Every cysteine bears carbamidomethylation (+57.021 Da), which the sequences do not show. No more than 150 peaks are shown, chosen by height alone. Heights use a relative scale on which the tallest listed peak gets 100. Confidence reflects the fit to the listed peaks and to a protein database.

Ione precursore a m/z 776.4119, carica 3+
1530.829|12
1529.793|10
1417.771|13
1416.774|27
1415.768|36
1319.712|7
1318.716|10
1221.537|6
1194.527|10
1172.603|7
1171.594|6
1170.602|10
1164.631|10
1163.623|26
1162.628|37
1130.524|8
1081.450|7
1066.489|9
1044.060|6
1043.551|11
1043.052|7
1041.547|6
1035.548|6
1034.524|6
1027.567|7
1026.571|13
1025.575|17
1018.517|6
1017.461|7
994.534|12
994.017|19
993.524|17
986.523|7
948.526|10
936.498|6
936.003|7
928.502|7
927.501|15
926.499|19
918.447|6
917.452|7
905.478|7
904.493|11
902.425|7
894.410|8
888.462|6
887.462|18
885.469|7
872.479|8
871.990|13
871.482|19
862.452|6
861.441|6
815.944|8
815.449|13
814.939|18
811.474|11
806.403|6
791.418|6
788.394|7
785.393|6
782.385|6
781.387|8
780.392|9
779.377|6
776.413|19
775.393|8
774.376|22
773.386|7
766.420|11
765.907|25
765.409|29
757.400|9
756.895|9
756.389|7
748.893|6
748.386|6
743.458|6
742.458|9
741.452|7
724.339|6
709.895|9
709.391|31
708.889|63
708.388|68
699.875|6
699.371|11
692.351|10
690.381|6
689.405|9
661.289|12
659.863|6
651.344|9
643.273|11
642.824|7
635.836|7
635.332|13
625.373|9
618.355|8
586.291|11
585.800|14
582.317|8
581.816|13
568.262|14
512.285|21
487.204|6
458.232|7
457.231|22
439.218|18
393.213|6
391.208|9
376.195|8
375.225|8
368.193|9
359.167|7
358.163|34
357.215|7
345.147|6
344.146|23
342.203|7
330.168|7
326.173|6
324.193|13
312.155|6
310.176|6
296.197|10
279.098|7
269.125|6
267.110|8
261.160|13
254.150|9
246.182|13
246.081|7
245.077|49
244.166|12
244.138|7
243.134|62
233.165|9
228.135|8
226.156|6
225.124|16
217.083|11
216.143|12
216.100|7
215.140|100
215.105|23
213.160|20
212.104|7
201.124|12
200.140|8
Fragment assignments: int(NP) (212.104); int(LV) (213.160); int(VD) (215.105); a2 (215.140); a2 iso1 (216.143); int(DE-CO) (217.083); b2-H2O (225.124); b2 (243.134); b2 iso1 (244.138); int(DE) (245.077); int(DE) iso1 (246.081); y2 (246.182); int(PGV) (254.150); int(HE) (267.110); int(NPG) (269.125); b3-H2O (324.193); b3 (342.203); int(VDE) (344.146); int(VDE) iso1 (345.147); y3-H2O (357.215); int(DEL) (358.163); int(DEL) iso1 (359.167); int(VNPG) (368.193); y3 (375.225); int(PGVH) (391.208); b4-H2O (439.218); b4 (457.231); b4 iso1 (458.232); y4 (512.285); b5-H2O (568.262); y10++ (581.816); y10++ iso1 (582.317); y5 (625.373); y12-NH3++ (651.344); y12++ (659.863); y13++ (708.388); y13++ iso1 (708.889); y13++ iso2 (709.391); y13++ iso3 (709.895); y14-NH3++ (756.895); y14-NH3++ iso1 (757.400); y14++ (765.409); y14++ iso1 (765.907); precursor+++ (776.413); y7 (811.474); y15++ (814.939); y16++ (871.482); y16++ iso1 (871.990); y8 (926.499); y8 iso1 (927.501); y8 iso2 (928.502); y17++ (936.003); y17++ iso1 (936.498); y18++ (993.524); y9 (1025.575); y9 iso1 (1026.571); y9 iso2 (1027.567); b19++ (1041.547); y19++ (1043.052); y19++ iso1 (1043.551); y19++ iso2 (1044.060); y10 (1162.628); y10 iso1 (1163.623); y10 iso2 (1164.631); y12 (1318.716); y12 iso1 (1319.712); y13 (1415.768); y13 iso1 (1416.774); y13 iso2 (1417.771); y14 (1529.793)
Interpretation: ELVDELVNPGVHVDSVIHEVK
How sure: 0.99
Modifications: none
Monoisotopic mass: 2326.2169 Da
Precursor mass error: -1.3 ppm
Share of listed intensity explained: 65%
Bonds covered: 16 of 20
Measured neutral mass: 2326.214 Da
Stretches of unproven order: E1-L2, G10-V11, S15-V16, V20-K21

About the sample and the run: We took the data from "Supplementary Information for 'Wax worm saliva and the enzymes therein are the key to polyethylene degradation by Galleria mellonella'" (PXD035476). Organism(s): Galleria mellonella. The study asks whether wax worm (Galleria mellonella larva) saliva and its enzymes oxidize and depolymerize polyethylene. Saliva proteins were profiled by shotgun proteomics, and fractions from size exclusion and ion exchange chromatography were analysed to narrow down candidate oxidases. Sample conditions: material: saliva; time: larva; medium: beeswax. Proteolytic enzyme: trypsin. The instrument was Q Exactive HF.